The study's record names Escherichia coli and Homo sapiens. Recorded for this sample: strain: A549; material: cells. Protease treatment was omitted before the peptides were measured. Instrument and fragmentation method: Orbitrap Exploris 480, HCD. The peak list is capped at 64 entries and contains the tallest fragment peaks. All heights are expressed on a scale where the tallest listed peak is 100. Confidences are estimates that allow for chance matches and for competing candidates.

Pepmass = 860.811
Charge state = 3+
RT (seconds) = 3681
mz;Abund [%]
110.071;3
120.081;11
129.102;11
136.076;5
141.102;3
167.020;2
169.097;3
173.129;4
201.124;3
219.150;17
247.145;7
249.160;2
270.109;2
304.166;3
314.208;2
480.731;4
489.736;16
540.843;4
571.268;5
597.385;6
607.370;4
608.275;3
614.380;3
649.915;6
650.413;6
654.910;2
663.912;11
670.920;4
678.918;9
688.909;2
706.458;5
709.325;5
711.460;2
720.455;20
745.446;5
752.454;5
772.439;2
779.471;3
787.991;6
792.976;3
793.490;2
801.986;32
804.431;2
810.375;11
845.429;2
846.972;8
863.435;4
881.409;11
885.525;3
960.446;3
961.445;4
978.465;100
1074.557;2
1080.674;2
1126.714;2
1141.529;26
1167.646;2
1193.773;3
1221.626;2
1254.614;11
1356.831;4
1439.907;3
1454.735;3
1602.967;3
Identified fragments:
608.275 → y5
709.325 → y6
810.375 → y7
881.409 → y8
978.465 → y9
489.736 → y9++
1141.529 → y10
571.268 → y10++
1254.614 → y11
1454.735 → y13
1167.646 → y21++
247.145 → b2
304.166 → b3
772.439 → b7
885.525 → b8
607.370 → b11++
663.912 → b12++
1439.907 → b13
720.455 → b13++
1602.967 → b14
801.986 → b14++
961.445 → y9-NH3
480.731 → y9-H2O++
654.910 → b12-H2O++
792.976 → b14-H2O++
219.150 → a2
141.102 → PA-CO internal
169.097 → PA internal
173.129 → LS-CO internal
201.124 → LS internal
270.109 → GPD internal
314.208 → LSI internal
120.081 → imm F
136.076 → imm Y
Top hit: VFGPDKKLKLSILYPATTGRNFD, probability 99%
Formula: C120H190N30O33
Calculated mass: 2579.4112 Da
Backbone bonds with an ion: 13 of 22
Protein: Peroxiredoxin-6 (PRDX6, P30041)
Position in protein: 136-158
Taxon: Homo sapiens
Measured neutral mass: 2579.411 Da